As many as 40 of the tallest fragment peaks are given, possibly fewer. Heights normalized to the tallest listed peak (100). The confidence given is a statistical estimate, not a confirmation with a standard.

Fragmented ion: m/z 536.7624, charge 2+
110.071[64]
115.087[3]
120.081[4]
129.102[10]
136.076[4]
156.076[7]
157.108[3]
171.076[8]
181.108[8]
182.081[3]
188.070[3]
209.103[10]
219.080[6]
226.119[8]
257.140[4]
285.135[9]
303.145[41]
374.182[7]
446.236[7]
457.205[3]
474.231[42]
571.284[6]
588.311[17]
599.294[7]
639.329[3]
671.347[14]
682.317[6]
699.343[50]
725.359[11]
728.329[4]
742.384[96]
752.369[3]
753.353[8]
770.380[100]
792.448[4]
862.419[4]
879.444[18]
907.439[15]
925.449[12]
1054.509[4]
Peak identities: 303.145: y2; 374.182: y3; 599.294: y5; 474.231: b4; 571.284: b5; 699.343: b6; 770.380: b7; 907.439: b8; 285.135: y2-H2O; 457.205: b4-NH3; 682.317: b6-NH3; 752.369: b7-H2O; 753.353: b7-NH3; 446.236: a4; 671.347: a6; 742.384: a7; 879.444: a8; 181.108: internal AH-CO; 209.103: internal AH; 226.119: internal PQ; 110.071: imm H; 120.081: imm F
Peptide: RTSEPQAHF
Estimated probability: 0.99
PTMs: none | Elemental formula: C46H69N15O15 | Theoretical neutral mass: 1071.5098 Da | Explained intensity: 83% | Measured neutral mass: 1071.510 Da | Stretches of unproven order: R1-E4

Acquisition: The sample material stems from Caenorhabditis elegans. Conditions of this sample: strain: syp-4::ha(ie29); gfp::cosa-1(meIs8); genotype: HA-tagged SYP-4, GFP-tagged COSA-1; material: meiotic nuclei from germline; time: young adult (48 hours after L1); medium: peptone-enriched nematode growth medium with E. coli OP50; treatment: bait: anti-HA antibody (SYP-4::HA); extract: anti-HA immunoprecipitation, in-gel digestion. Protease used: chymotrypsin.